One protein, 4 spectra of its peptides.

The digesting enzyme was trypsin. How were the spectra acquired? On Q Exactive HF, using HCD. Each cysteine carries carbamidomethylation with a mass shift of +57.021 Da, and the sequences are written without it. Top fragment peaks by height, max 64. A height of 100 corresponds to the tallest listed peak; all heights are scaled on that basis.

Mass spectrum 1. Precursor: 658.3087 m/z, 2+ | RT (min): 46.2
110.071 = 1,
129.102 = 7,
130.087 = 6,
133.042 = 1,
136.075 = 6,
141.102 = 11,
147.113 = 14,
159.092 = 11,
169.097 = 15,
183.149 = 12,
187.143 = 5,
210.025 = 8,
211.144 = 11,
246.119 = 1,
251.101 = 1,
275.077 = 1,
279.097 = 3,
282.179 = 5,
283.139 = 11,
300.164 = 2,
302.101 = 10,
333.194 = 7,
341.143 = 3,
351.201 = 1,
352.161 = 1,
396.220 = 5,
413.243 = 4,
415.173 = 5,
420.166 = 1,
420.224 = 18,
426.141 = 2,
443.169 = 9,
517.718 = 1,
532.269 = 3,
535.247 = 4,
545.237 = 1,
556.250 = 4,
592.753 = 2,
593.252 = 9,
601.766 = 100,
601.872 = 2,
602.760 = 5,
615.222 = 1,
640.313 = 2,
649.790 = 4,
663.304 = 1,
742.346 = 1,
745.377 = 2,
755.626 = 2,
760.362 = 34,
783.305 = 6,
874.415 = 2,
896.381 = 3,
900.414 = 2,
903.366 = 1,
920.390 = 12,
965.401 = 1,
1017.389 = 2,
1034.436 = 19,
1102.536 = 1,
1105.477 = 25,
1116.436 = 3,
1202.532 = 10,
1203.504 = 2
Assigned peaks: 147.113 -> y(1) +K | 333.194 -> y(2) +W | 420.224 -> y(3) +S | 535.247 -> y(4) +D | 663.304 -> y(5) +Q | 760.362 -> y(6) +P | 920.390 -> y(7) +C | 1034.436 -> y(8) +N | 517.718 -> y(8)++ | 1105.477 -> y(9) +A | 1202.532 -> y(10) +P | 601.766 -> y(10)++ | 211.144 -> b(2) +IP | 282.179 -> b(3) +A | 396.220 -> b(4) +N | 556.250 -> b(5) +C | 896.381 -> b(8) +PQD | 129.102 -> y(1)-H2O | 130.087 -> y(1)-NH3 | 742.346 -> y(6)-H2O | 903.366 -> y(7)-NH3 | 592.753 -> y(10)-H2O++ | 593.252 -> y(10)-NH3++ | 965.401 -> b(9)-H2O | 183.149 -> a(2) | 649.790 -> prec-NH3++ | 141.102 -> int(PA-CO) | 169.097 -> int(PA) | 283.139 -> int(PAN) | 341.143 -> int(PQD) | 443.169 -> int(PANC) | 133.042 -> imm(C(cam)) | 159.092 -> imm(W)
Assignment: IPANCPQDSWK
Certainty: confident, 99%

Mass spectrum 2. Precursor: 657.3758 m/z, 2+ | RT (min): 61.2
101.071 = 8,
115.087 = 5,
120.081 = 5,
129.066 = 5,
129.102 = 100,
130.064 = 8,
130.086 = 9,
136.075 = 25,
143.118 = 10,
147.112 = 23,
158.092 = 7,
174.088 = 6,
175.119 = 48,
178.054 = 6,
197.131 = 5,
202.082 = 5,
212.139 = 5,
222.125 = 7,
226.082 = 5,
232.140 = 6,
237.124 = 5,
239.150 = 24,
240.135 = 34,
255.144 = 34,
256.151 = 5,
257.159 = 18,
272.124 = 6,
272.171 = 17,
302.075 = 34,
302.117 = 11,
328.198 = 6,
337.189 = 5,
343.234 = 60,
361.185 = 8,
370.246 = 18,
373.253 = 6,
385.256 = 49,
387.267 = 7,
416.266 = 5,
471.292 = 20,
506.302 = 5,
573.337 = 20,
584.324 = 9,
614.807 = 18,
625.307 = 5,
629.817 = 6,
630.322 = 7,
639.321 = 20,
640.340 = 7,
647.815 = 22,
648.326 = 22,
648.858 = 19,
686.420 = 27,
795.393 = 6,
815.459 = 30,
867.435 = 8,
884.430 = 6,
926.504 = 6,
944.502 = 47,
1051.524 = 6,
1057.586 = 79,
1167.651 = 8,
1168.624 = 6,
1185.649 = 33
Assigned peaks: 175.119 -> y(1) +R | 373.253 -> y(3) +VV | 573.337 -> y(5) +AE | 686.420 -> y(6) +L | 815.459 -> y(7) +E | 944.502 -> y(8) +E | 1057.586 -> y(9) +I | 1185.649 -> y(10) +Q | 257.159 -> b(2) +KQ | 370.246 -> b(3) +I | 158.092 -> y(1)-NH3 | 926.504 -> y(8)-H2O | 1167.651 -> y(10)-H2O | 1168.624 -> y(10)-NH3 | 584.324 -> y(10)-H2O++ | 239.150 -> b(2)-H2O | 240.135 -> b(2)-NH3 | 648.858 -> prec-NH3++ | 101.071 -> imm(Q)
Assignment: KQIEELAEVVR
Certainty: confident, 99%

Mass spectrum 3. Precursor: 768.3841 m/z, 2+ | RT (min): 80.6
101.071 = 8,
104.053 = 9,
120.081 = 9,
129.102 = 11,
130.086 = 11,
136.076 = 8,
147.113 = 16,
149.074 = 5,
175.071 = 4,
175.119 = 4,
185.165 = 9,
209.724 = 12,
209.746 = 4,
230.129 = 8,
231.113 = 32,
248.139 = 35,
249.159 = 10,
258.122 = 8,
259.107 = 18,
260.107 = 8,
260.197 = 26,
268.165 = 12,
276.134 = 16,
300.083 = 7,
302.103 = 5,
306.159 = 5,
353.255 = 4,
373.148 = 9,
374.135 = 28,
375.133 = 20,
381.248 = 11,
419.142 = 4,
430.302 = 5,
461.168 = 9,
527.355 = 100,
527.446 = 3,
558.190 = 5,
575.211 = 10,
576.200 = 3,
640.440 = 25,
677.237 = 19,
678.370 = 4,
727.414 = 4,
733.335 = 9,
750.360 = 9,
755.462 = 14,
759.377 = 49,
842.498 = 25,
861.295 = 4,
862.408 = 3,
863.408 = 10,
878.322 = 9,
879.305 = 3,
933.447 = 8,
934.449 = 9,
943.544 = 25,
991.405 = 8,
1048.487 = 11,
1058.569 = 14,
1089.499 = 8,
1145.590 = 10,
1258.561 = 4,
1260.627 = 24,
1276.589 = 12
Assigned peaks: 147.113 -> y(1) +K | 260.197 -> y(2) +I | 430.302 -> y(4) +GI | 527.355 -> y(5) +P | 640.440 -> y(6) +I | 755.462 -> y(7) +D | 842.498 -> y(8) +S | 943.544 -> y(9) +T | 1058.569 -> y(10) +D | 1260.627 -> y(12) +DS | 276.134 -> b(2) +QF | 129.102 -> y(1)-H2O | 130.086 -> y(1)-NH3 | 258.122 -> b(2)-H2O | 259.107 -> b(2)-NH3 | 373.148 -> b(3)-H2O | 374.135 -> b(3)-NH3 | 461.168 -> b(4)-NH3 | 575.211 -> b(5)-H2O | 576.200 -> b(5)-NH3 | 677.237 -> b(6)-NH3 | 878.322 -> b(8)-H2O | 879.305 -> b(8)-NH3 | 991.405 -> b(9)-H2O | 1258.561 -> b(12)-H2O | 101.071 -> a(1) | 248.139 -> a(2) | 759.377 -> prec-H2O++ | 268.165 -> int(IPG) | 381.248 -> int(IPGI) | 419.142 -> int(DSDT) | 120.081 -> imm(F)
Assignment: QFDSDTSDIPGIIK
Certainty: confident, 99%

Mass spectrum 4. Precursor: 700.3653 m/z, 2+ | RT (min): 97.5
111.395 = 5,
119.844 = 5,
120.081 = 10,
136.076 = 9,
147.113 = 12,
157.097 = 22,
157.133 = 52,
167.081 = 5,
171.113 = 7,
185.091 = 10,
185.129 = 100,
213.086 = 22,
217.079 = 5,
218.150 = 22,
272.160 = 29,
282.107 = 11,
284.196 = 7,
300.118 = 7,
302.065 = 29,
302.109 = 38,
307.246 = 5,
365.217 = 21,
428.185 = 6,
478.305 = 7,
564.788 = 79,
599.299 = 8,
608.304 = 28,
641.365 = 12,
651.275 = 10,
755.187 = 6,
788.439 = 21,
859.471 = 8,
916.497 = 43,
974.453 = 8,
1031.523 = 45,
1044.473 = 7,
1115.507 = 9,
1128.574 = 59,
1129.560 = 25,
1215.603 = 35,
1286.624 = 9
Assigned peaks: 147.113 -> y(1) +K | 218.150 -> y(2) +A | 365.217 -> y(3) +F | 478.305 -> y(4) +I | 641.365 -> y(5) +Y | 788.439 -> y(6) +F | 859.471 -> y(7) +A | 916.497 -> y(8) +G | 1031.523 -> y(9) +D | 1128.574 -> y(10) +P | 564.788 -> y(10)++ | 1215.603 -> y(11) +S | 608.304 -> y(11)++ | 185.129 -> b(2) +IA | 272.160 -> b(3) +S | 599.299 -> y(11)-H2O++ | 157.133 -> a(2) | 157.097 -> int(SP-CO) | 167.081 -> int(SP-H2O) | 185.091 -> int(SP) | 213.086 -> int(PD) | 282.107 -> int(SPD-H2O) | 300.118 -> int(SPD) | 651.275 -> int(PDGAFY) | 120.081 -> imm(F) | 136.076 -> imm(Y)
Assignment: IASPDGAFYIFAK
Certainty: confident, 99%

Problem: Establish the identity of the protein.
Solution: Aminotransferase (BSQ49_04260, A0A3S6QNF0, Liquorilactobacillus hordei).

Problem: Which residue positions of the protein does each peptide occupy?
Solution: QFDSDTSDIPGIIK (20-33), KQIEELAEVVR (185-195), IASPDGAFYIFAK (312-324), IPANCPQDSWK (325-335).

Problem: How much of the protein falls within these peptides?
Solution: Sequence coverage is 13% (49 of 388 residues).